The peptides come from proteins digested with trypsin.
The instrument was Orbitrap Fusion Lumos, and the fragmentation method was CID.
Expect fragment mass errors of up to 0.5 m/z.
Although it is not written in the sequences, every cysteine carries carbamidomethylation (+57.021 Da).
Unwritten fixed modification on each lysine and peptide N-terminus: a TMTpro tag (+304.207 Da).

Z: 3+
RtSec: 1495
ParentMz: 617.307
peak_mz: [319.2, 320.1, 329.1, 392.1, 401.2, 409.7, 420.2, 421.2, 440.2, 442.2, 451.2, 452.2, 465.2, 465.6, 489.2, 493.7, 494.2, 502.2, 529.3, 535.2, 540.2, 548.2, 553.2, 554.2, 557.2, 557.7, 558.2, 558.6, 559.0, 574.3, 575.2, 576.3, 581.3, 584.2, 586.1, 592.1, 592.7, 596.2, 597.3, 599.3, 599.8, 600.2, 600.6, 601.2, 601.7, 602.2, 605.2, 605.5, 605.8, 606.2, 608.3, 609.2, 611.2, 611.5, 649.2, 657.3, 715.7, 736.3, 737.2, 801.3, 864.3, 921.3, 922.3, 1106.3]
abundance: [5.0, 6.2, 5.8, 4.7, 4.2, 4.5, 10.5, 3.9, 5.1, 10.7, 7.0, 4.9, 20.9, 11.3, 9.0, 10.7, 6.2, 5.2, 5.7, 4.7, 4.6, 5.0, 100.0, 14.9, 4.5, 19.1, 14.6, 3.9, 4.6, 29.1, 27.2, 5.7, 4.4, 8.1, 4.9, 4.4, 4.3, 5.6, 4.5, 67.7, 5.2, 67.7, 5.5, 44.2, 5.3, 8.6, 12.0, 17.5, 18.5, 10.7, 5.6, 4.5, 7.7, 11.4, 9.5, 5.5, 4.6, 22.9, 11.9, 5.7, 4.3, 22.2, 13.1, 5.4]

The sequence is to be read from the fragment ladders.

The precursor at m/z 617.307, charge 3+, has a neutral mass of 1848.899 Da.

y ions, from the C-terminus, starting at water plus a proton (19.018):
y? 319.2: +300.2 = a gap consistent with H + Y, or N + W
y? 420.2: +101.0 = T
y? 548.2: +128.0 = Q
y? 649.2: +101.0 = T
y? 736.3: +87.1 = S
y? 864.3: +128.0 = Q
y? 921.3: +57.0 = G
The whole peptide (MH+) lies 928.6 above the last y ion, matching residues not identified by this step

b ions, from the N-terminus, starting at a proton (1.007):
b1 442.2: +441.2 = H with the terminal +304.21
b2 529.3: +87.1 = S
b3 657.3: +128.0 = Q
b5 801.3: +144.0 = a gap consistent with G + S

The complement of y 921.3 lies 128.3 from b 801.3: Q

What the steps support is HSQ<144.0>QGQSTQT<300.2>; they leave the rest open.

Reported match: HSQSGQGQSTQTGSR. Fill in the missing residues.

144.0 Da is SG, whose residues add up to 144.053.
300.2 Da is GSR, whose residues add up to 300.155.
Its calculated mass is 1848.900 Da, and the precursor gives 1848.899.

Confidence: 99%
Labelled peaks:
mz,ion
319.2,y3
329.1,b3 2+
401.2,b5 2+
420.2,y4
421.2,y4 isotope
442.2,b1
465.2,b6 2+
493.7,b7 2+
529.3,b2
548.2,y5
557.7,b8 2+
611.5,p-H2O 3+
649.2,y6
657.3,b3
715.7,b11 2+
736.3,y7
737.2,y7 isotope
801.3,b5
864.3,y8
921.3,y9
922.3,y9 isotope